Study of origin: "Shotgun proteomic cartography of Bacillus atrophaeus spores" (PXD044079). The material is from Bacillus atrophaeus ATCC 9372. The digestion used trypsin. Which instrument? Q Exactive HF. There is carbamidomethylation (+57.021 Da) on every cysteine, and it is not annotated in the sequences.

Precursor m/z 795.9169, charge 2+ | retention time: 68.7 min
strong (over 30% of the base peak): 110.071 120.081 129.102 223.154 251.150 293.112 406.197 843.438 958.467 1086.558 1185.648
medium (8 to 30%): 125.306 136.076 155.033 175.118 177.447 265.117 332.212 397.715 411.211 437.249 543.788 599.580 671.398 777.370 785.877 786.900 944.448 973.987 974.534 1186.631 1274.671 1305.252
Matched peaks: 175.118 [y_1], 671.398 [y_5], 843.438 [y_7], 958.467 [y_8], 1086.558 [y_9], 543.788 [y_9²⁺], 1185.648 [y_10], 293.112 [b_2], 406.197 [b_3], 265.117 [a_2], 786.900 [precursor-H2O²⁺], 223.154 [internal-IH-CO], 251.150 [internal-IH], 110.071 [H immonium], 120.081 [F immonium], 136.076 [Y immonium]
Sequence: EYIVKDGDVIHFR
Probability correct: 99%
Modifications: none
Chemical formula: C73H111N19O21
Calculated monoisotopic mass: 1589.8202 Da
Precursor mass error: -0.6 ppm
Source protein: Ribosome-binding ATPase YchF (ychF, A0ABN3ZF30)
Protein positions: 351-363
Taxon: Bacillus atrophaeus
Observed mass: 1589.819 Da
Stretches of unproven order: E1-Y2, G7-D8, V9-F12